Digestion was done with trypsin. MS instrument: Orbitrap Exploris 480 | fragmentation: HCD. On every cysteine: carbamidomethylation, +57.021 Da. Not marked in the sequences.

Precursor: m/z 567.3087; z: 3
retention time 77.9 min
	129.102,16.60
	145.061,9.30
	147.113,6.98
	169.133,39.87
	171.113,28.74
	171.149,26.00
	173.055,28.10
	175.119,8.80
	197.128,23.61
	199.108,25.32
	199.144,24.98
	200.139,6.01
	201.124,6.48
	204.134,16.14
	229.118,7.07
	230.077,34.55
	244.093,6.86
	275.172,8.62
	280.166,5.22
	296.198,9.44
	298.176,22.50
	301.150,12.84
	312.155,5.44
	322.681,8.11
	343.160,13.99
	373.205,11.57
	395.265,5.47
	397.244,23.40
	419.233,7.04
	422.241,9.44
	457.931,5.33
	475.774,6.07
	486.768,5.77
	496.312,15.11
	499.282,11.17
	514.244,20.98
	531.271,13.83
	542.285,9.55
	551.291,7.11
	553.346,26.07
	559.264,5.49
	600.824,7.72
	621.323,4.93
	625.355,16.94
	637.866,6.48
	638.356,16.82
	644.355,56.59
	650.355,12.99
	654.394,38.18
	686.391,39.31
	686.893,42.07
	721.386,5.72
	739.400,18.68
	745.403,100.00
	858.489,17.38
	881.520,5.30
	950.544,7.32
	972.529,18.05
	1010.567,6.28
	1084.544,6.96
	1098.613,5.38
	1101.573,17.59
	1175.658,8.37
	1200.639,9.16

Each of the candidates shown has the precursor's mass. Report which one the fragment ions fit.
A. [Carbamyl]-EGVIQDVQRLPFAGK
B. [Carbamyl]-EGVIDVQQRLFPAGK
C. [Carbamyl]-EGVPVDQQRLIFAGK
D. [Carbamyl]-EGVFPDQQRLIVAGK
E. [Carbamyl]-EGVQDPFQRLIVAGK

[Carbamyl]-EGVPVDQQRLIFAGK (C). b and y ions matched in the spectrum: 7 for A, 6 for B, 9 for C, 6 for D and 6 for E.

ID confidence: probable, 90%
Identified fragments: 147.113: y1 | 204.134: y2 | 275.172: y3 | 422.241: y4 | 1175.658: y10 | 637.866: y11 2+ | 686.391: y12 2+ | 457.931: y12 3+ | 173.055: b1 | 230.077: b2 | 129.102: y1-H2O | 145.061: a1 | 301.150: a3 | 686.893: y12 2+ isotope